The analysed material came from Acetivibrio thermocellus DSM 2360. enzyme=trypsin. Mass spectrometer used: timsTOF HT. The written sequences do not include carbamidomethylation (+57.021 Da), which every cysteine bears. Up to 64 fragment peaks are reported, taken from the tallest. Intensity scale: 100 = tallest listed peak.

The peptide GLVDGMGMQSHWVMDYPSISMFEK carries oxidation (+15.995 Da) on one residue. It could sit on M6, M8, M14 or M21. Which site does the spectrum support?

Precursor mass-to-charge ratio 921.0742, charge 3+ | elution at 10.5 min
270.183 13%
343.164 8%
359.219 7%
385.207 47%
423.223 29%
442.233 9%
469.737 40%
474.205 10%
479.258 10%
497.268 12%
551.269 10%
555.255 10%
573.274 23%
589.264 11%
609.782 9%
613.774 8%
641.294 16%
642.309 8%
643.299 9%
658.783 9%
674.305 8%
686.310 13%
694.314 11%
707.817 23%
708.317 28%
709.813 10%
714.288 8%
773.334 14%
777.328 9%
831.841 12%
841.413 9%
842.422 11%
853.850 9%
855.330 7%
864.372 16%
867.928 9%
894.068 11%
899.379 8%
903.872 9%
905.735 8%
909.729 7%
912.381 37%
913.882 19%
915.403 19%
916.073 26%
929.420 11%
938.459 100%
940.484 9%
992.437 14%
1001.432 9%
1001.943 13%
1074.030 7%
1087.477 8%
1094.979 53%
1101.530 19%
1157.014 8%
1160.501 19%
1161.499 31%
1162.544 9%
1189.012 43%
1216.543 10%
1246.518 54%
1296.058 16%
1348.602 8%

The observation of b6 at 573.274 and y18++ at 1094.979 is consistent with M8 and inconsistent with M6. Take y11++ at 674.305, b13++ at 707.817 and b8 at 777.328: this evidence fits M8 and not M14. y8++ at 469.737, b16++ at 912.381 and y8 at 938.459 can be matched with the modification on M8, but not with it on M21. The position is M8, as in GLVDGMGM[Oxidation]QSHWVMDYPSISMFEK.

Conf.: fairly high
Ion assignments:
b3	270.183
b4	385.207
y3	423.223
b5	442.233
y8++	469.737
y9++	551.269
b6-H2O	555.255
b6	573.274
y5	641.294
y11++	674.305
b13++	707.817
b13++ isotope	708.317
b14++	773.334
b8	777.328
y7	841.413
y22+++	864.372
b16-NH3++	903.872
b16++	912.381
p-NH3+++	915.403
y8	938.459
y18++	1094.979
y9	1101.530
y20-CH4SO++	1157.014
y19++	1160.501
b21-NH3++	1161.499
y20++	1189.012
y10	1216.543
y21++	1246.518
y22++	1296.058